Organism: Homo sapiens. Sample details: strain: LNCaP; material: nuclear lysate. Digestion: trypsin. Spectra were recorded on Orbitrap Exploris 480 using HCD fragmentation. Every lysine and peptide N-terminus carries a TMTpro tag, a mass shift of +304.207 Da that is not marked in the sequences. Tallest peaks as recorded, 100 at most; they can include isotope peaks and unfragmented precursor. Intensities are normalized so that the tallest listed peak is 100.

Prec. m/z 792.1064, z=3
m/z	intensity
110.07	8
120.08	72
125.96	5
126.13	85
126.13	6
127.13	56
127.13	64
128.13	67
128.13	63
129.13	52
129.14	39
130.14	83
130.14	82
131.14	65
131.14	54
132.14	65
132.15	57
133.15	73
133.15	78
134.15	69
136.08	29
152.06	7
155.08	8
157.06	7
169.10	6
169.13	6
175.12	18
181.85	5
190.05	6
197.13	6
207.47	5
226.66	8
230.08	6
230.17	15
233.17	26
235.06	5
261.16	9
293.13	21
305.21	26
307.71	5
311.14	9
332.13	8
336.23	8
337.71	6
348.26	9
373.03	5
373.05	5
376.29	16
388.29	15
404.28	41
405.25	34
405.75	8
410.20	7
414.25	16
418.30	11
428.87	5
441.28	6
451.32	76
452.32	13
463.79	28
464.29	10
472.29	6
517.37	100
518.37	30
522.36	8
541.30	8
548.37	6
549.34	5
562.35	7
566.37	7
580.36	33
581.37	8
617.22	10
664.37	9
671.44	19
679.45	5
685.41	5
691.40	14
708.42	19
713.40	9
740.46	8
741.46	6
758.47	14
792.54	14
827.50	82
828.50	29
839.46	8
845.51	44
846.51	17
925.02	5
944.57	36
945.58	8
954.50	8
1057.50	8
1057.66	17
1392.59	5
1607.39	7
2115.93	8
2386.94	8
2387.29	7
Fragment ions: 451.32 y(1), 580.36 y(2), 708.42 y(3), 839.46 y(4), 954.50 y(5), 1057.50 y(6), 404.28 b(1), 517.37 b(2), 671.44 b(4), 758.47 b(5), 845.51 b(6), 944.57 b(7), 1057.66 b(8), 562.35 y(2)-H2O, 691.40 y(3)-NH3, 740.46 b(5)-H2O, 827.50 b(6)-H2O, 376.29 a(1), 155.08 int(PG), 233.17 int(LF-CO), 261.16 int(LF), 332.13 int(LCD), 541.30 int(PGSSVL), 120.08 Imm-F, 305.21 whole tag, 126.13 reporter, 126.13 reporter, 127.13 reporter, 127.13 reporter, 128.13 reporter, 128.13 reporter, 129.13 reporter, 129.14 reporter, 130.14 reporter, 130.14 reporter, 131.14 reporter, 131.14 reporter, 132.14 reporter, 132.15 reporter, 133.15 reporter, 133.15 reporter, 134.15 reporter, 452.32 y(1) isotope, 518.37 b(2) isotope, 581.37 y(2) isotope, 741.46 b(5)-H2O isotope, 828.50 b(6)-H2O isotope, 846.51 b(6) isotope, 945.58 b(7) isotope
Sequence: VLPGSSVLFLCDMQEK
Confidence: 99%
Modifications: only the fixed ones | Elemental formula: C94[13C]14H178N20[15N]4O30S2 | Calculated mass: 2373.2933 Da | Precursor mass error: +1.7 ppm | Matched intensity: 80% | Cleavages seen: 13 of 15 | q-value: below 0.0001 | Organism: Homo sapiens | Observed mass: 2373.297 Da | Order taken from the database: P3-G4, F9-L10